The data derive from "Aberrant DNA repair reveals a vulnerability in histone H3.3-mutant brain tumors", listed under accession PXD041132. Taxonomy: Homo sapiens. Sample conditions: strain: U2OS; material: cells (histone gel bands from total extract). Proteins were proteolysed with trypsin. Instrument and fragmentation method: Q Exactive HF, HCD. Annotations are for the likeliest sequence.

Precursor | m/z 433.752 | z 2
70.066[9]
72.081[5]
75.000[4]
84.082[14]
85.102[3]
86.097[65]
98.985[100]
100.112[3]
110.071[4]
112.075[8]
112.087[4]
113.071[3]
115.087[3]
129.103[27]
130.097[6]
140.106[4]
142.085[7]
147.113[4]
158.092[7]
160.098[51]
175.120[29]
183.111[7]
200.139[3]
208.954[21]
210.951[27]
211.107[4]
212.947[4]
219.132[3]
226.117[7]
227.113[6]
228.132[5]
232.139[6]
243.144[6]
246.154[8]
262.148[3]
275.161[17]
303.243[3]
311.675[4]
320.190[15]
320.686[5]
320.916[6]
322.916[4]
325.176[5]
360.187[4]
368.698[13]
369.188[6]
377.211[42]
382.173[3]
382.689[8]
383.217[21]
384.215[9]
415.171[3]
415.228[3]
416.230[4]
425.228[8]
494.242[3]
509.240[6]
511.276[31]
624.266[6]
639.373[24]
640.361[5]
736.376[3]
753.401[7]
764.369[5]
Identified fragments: L/I immonium 86.097, y6^2+ 377.211, y4 511.276, y1 175.120, y5 639.373, y3 383.217, y5^2+ 320.190, K-NH3 immonium 84.082, y6-NH3^2+ 368.698, y2 246.154, y6 753.401, y1-NH3 158.092, b2 228.132, y5-NH3^2+ 311.675, b2-NH3 211.107, R-NH3 immonium 112.087, H immonium 110.071, a2 200.139, y4-NH3 494.242, y6-NH3 736.376
Best match: INKQHAR [high]
Molecular formula: C36H63N15O10 | Backbone bonds with an ion: 6 of 6 | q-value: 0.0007 | Protein: Histone acetyltransferase type B catalytic subunit (HAT1, O14929) | Protein positions: 323-329